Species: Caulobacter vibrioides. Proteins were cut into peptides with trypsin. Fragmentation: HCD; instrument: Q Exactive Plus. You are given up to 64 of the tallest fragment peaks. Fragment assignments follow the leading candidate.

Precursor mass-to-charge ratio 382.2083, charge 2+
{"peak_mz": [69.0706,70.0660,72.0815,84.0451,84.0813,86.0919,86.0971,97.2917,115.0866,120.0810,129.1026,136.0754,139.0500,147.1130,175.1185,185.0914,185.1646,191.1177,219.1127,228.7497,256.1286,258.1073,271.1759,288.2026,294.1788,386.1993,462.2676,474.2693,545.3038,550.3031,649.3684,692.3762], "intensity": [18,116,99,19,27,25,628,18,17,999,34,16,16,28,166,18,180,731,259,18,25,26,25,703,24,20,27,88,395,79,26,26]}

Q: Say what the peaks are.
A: 86.0971 (immonium L/I); 120.0810 (immonium F); 175.1185 (y1); 191.1177 (a2); 219.1127 (b2); 258.1073 (int(AAD)); 271.1759 (y2-17); 288.2026 (y2); 386.1993 (y3-17); 474.2693 (y4); 545.3038 (y5); 692.3762 (y6)

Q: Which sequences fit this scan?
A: AFAADLR (99%)

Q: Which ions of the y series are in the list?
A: y1, y2, y4, y5 and y6.

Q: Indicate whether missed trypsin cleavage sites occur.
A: None.

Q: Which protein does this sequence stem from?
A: Bifunctional protein FolD (folD, B8H4A3), residues 11 to 17.

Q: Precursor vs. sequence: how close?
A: The calculated m/z comes out at 382.2085, for an error of -0.5 ppm.